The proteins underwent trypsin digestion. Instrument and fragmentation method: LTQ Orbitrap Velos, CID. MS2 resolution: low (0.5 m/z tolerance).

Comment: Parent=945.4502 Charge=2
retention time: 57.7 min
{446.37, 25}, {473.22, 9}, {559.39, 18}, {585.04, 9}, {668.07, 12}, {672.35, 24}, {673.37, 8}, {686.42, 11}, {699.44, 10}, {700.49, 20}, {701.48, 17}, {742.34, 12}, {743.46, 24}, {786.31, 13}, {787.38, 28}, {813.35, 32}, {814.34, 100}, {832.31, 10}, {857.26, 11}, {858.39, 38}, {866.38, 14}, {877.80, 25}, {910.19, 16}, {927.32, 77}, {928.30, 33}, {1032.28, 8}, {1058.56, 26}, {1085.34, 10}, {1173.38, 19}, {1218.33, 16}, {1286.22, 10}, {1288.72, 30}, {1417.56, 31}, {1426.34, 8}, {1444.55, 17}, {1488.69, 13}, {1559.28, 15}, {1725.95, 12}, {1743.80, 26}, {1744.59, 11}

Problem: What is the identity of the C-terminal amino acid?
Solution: Lysine (K).

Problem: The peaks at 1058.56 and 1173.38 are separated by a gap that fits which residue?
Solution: Spacing 114.82 -> aspartate (D), residue mass 115.03.

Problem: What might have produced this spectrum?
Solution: {"ASENAEDDISADLLDAIK": "99%"}

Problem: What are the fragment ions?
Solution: 446.37 = y4 | 473.22 = b5 | 559.39 = y5 | 585.04 = b6-17 | 672.35 = y6 | 673.37 = y6 iso1 | 787.38 = y7 | 814.34 = b8-18 | 832.31 = b8 | 858.39 = y8 | 866.38 = y16^2+ | 910.19 = y17^2+ | 927.32 = b9-18 | 928.30 = b9-18 iso1 | 1032.28 = b10 | 1058.56 = y10 | 1085.34 = b11-18 | 1173.38 = y11 | 1218.33 = b12 | 1288.72 = y12 | 1417.56 = y13 | 1444.55 = b14 | 1488.69 = y14 | 1743.80 = b17

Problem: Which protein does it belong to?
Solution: Exopolygalacturonase B like protein (HYQ45_006226, A0A8I2ZRP7), residues 55 to 72.